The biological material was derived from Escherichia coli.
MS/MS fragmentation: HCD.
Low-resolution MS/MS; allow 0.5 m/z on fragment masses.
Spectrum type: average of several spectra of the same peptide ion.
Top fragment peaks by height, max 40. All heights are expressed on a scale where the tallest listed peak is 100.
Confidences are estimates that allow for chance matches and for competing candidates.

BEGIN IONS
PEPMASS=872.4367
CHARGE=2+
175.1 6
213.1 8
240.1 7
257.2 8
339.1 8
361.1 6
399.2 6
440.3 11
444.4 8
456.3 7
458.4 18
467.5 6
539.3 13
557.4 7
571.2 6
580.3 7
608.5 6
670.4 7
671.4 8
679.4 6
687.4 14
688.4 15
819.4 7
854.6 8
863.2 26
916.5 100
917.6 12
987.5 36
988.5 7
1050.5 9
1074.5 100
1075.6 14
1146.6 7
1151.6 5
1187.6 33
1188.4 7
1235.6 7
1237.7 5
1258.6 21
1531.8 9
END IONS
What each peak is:
1074.5 → y11
916.5 → y9
987.5 → y10
1187.6 → y12
863.2 → precursor-18^2
1258.6 → y13
688.4 → y6-17
687.4 → y6-18
1075.6 → y11+i
539.3 → b6-18
917.6 → y9+i
1531.8 → y16
213.1 → b2
671.4 → y14-18^2
557.4 → b6
988.5 → y10+i
670.4 → b7
819.4 → y8
1188.4 → y12+i
175.1 → y1
1237.7 → b15-17
Best hit: LVDGTAISAPGGGSAEWR - confident, 99%
Modified residues: none
Molecular formula: C75H118N22O26
Explained intensity: 76%